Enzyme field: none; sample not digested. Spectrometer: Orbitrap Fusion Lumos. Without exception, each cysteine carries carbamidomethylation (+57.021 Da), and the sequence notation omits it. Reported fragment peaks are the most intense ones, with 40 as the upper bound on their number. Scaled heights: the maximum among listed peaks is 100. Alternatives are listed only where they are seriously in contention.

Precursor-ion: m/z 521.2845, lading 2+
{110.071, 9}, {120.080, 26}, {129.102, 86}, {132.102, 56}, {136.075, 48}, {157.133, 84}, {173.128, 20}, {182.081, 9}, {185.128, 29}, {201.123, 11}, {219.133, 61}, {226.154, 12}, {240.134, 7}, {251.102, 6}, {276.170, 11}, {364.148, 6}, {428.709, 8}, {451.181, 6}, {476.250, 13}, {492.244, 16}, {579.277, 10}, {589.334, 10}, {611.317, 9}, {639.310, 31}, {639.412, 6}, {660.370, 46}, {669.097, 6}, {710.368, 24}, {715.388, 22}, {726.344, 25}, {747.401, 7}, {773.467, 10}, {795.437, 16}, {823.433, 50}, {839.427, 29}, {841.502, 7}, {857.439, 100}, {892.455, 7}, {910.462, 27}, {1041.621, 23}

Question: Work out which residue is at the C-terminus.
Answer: Leucine or isoleucine, symbol L/I.

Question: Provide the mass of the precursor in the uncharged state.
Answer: The value is 1040.554 Da, the product of (m/z − 1.00728) and 2.

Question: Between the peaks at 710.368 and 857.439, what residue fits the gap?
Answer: The interval measures 147.071 and matches phenylalanine (F), residue mass 147.068.

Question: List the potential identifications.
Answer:
  ALFKEAYSL (confidence 99%)

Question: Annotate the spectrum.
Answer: y7 857.439 | a2 157.133 | y2 219.133 | y1 132.102 | b7 823.433 | Y immonium 136.075 | b6 660.370 | b2 185.128 | y7-H2O 839.427 | b8 910.462 | F immonium 120.080 | y6 710.368 | a7 795.437 | int KEAY 492.244 | int FKEA 476.250 | int FK 276.170 | y2-H2O 201.123 | b5 589.334 | b8-H2O 892.455 | int EAY 364.148 | int EAYS 451.181 | int YS 251.102

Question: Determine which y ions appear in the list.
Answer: y1, y2, y6 and y7.

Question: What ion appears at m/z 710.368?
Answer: The signal at m/z 710.368 is annotated y6: the last 6 residues (KEAYSL), charge 1+.

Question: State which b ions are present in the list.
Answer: b2, b5, b6, b7 and b8.